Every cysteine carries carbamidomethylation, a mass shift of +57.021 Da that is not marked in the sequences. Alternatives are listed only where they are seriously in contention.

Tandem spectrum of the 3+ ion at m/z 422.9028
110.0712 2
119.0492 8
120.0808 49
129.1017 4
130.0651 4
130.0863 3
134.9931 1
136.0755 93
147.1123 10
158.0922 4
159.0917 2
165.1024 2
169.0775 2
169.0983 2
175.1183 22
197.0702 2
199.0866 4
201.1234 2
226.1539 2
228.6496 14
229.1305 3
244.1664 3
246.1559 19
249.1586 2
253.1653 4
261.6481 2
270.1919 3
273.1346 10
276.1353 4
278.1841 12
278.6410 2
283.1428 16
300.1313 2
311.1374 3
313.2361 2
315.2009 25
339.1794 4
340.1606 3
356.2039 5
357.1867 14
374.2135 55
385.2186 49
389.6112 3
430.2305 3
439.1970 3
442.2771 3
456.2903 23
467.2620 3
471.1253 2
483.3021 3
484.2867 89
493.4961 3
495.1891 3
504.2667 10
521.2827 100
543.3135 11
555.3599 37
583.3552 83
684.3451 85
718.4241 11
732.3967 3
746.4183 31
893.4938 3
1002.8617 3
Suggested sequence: IRDVVYFQAR (confidence 0.99)
Modifications: none
Formula: C58H91N17O15
Mass error: -1.2 ppm
Cleavages seen: 8 of 9
Protein match: Anaphase-promoting complex subunit 5 (ANAPC5, Q9UJX4)
Location: 710-719
Species: Homo sapiens
Residues the ladder does not order: I1-R2
Assignments: 120.0808 [F immonium] | 136.0755 [Y immonium] | 158.0922 [y1-NH3] | 175.1183 [y1] | 229.1305 [y2-NH3] | 246.1559 [y2] | 253.1653 [b2-NH3] | 270.1919 [b2] | 276.1353 [int FQ] | 283.1428 [int YF-CO] | 311.1374 [int YF] | 356.2039 [y3-H2O] | 357.1867 [y3-NH3] | 374.2135 [y3] | 385.2186 [b3] | 439.1970 [int YFQ] | 456.2903 [a4] | 467.2620 [b4-NH3] | 484.2867 [b4] | 521.2827 [y4] | 555.3599 [a5] | 583.3552 [b5] | 684.3451 [y5] | 718.4241 [a6] | 746.4183 [b6] | 893.4938 [b7]

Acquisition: Material from Homo sapiens was analysed. Enzyme: trypsin. The spectra were recorded with HCD fragmentation.